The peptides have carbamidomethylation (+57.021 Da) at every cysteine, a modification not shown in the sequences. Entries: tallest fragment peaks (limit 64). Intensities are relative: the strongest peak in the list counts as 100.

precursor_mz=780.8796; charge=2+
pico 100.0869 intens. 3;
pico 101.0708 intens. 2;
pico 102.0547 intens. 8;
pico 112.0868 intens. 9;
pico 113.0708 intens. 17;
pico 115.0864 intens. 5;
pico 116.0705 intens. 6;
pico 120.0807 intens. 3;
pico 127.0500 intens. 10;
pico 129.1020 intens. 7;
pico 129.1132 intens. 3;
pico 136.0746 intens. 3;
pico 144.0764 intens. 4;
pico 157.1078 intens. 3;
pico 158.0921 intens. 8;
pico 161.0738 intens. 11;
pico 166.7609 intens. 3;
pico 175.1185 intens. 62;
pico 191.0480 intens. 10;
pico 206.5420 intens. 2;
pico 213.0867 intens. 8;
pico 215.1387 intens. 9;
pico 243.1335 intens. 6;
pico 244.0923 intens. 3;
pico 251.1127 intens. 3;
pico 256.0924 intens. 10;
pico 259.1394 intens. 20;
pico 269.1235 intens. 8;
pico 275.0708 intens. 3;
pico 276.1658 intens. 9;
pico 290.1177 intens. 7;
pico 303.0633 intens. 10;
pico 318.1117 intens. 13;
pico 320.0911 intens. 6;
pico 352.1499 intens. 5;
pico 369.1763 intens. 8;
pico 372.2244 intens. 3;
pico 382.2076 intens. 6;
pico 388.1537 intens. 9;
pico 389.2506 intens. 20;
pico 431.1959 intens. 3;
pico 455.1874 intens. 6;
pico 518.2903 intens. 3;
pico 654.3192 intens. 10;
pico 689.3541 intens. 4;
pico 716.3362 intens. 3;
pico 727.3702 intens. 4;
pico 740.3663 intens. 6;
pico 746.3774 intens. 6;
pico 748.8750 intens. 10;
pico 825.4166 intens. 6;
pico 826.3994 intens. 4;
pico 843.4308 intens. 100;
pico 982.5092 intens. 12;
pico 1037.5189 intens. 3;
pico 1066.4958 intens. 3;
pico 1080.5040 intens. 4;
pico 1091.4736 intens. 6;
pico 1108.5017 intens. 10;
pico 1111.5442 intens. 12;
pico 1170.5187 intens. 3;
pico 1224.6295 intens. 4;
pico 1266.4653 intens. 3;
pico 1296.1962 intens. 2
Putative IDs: {"[Carbamyl]-M[Oxidation]ELERPGGNEITR": 0.99}
Modified residues: carbamylation on the N-terminus and oxidation on M1
Explained intensity: 67%
Bonds covered: 9 of 12
From protein: Fibrinogen alpha chain (FGA, P02671)
Position in protein: 259-271
Neutral mass: 1559.745 Da
Residues whose order the peaks leave open: L3-R5, G8-N9
Fragment annotation: 102.0547 is immonium E, 112.0868 is immonium R-NH3, 129.1132 is immonium R, 157.1078 is y1-H2O+, 158.0921 is y1-NH3+, 175.1185 is y1+, 191.0480 is b1+, 215.1387 is int IT, 243.1335 is int EL, 244.0923 is int NE, 256.0924 is b2-CH4SO+, 259.1394 is y2-NH3+, 276.1658 is y2+, 320.0911 is b2+, 369.1763 is b3-CH4SO+, 372.2244 is y3-NH3+, 389.2506 is y3+, 455.1874 is int PGGNE, 518.2903 is y4+, 654.3192 is b5-CH4SO+, 689.3541 is y6+, 746.3774 is y7+, 748.8750 is p-CH4SO++, 825.4166 is y8-H2O+, 826.3994 is y8-NH3+, 843.4308 is y8+, 982.5092 is y9-NH3+, 1108.5017 is b10-CH4SO+, 1111.5442 is y10-NH3+, 1224.6295 is y11-NH3+

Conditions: Sampled organism(s): Homo sapiens. Recorded for this sample: clinical group: histologically normal; time: adult; material: platelets; extract: basic reversed-phase peptide fractionation; method: basic reversed-phase fractionation, LTQ Orbitrap Velos; fraction: 23. Digest: trypsin. The fragments were produced by HCD.